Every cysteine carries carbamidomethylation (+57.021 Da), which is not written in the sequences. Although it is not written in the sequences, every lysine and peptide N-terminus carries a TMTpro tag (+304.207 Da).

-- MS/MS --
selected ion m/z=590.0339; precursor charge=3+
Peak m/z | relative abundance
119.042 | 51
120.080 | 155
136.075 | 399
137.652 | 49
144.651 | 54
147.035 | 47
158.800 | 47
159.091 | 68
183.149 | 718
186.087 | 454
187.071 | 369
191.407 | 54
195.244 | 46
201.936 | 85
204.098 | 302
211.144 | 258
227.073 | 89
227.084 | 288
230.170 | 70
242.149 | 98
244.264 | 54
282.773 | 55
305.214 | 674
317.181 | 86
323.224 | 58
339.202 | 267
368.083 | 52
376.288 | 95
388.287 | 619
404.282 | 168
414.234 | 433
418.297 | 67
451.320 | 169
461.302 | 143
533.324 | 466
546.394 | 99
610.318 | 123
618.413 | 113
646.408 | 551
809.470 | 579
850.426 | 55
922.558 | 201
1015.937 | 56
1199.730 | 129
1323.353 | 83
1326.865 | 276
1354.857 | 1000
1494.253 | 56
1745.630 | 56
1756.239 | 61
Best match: VEIYLKPIQG
Certainty: almost certain
Other candidates: -
Modified residues: only the fixed ones
Elemental formula: C71[13C]14H140N14[15N]4O21
Theoretical neutral mass: 1767.0792 Da
Precursor error: +0.4 ppm
Share of listed intensity explained: 72%
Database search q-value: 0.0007
Order taken from the database: Q9-G10
Marked peaks:
ion	m/z
y2	204.098
y3	317.181
y4	414.234
b1	404.282
b2	533.324
b3	646.408
b4	809.470
b5	922.558
b6	1354.857
y2-H2O	186.087
y2-NH3	187.071
a1	376.288
a3	618.413
a6	1326.865
int. PI-CO	183.149
int. PI	211.144
int. IQ	242.149
int. PIQ	339.202
int. LK	546.394
Imm-Y	136.075
intact tag	305.214

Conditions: Proteolysis was carried out with trypsin. Spectrometer: Orbitrap Exploris 480. Note that fragments of known charge are reported as if singly charged.